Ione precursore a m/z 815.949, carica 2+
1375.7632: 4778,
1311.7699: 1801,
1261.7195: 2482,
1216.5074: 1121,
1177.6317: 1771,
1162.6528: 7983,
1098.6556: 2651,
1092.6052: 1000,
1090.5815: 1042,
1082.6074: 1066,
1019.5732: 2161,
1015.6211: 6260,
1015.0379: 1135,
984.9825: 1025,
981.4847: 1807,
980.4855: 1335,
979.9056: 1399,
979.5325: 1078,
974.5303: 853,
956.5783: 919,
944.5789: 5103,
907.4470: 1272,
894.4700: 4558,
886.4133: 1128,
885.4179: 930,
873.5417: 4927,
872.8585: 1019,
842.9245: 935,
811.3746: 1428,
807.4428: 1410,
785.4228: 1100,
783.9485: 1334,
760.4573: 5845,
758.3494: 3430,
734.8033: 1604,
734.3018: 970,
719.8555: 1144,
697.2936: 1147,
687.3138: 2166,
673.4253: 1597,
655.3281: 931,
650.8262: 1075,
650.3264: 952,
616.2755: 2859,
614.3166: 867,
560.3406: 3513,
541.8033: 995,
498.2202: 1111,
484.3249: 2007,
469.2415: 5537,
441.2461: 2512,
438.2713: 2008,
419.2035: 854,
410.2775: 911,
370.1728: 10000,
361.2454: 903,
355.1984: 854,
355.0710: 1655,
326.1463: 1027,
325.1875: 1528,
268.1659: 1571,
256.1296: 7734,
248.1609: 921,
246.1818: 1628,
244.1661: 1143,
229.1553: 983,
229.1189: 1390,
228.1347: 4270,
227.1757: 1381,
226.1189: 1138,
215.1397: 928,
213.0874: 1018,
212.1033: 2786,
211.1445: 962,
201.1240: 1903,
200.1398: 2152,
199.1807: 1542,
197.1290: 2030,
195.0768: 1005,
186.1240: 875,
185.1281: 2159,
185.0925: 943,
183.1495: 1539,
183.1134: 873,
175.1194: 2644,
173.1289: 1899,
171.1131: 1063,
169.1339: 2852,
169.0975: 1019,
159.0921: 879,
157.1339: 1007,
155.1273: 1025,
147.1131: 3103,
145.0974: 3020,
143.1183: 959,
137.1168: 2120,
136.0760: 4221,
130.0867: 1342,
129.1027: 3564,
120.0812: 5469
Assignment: (+26)-TQNVM(ox)AALSISNIVK (confidence 80%); or none of these (confidence 20%)
Observed mass: 1629.883 Da
Fragment annotation: b3 (370.1728); y11 (1162.6528); b2 (256.1296); y10 (1015.6211); y7 (760.4573); b4 (469.2415); y9 (944.5789); y8 (873.5417); y13 (1375.7632); b9-CH4SO (894.4700); a2 (228.1347); y1-H2O (129.1027); y5 (560.3406); b7 (758.3494); y1 (147.1131); b5 (616.2755); y11-CH4SO (1098.6556); a4 (441.2461); y12 (1261.7195); b6 (687.3138); int. AL (185.1281); int. LS (201.1240); int. LS-CO (173.1289); y13-CH4SO (1311.7699); y2 (246.1818); y6 (673.4253); b8-CH4SO (807.4428); y1-NH3 (130.0867); prec-CH4SO²⁺ (783.9485); int. AL-CO (157.1339); y2-NH3 (229.1553); int. LS-H2O (183.1134)

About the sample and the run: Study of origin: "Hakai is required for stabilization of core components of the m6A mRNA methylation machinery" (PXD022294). The biological material was derived from Drosophila melanogaster. Sample details: strain: S2R+; material: cells; silac mix: Hakai knockdown (heavy) vs lacZ control knockdown (light), forward. Digestion was done with trypsin. Note that the data were acquired on Q Exactive Plus with HCD fragmentation.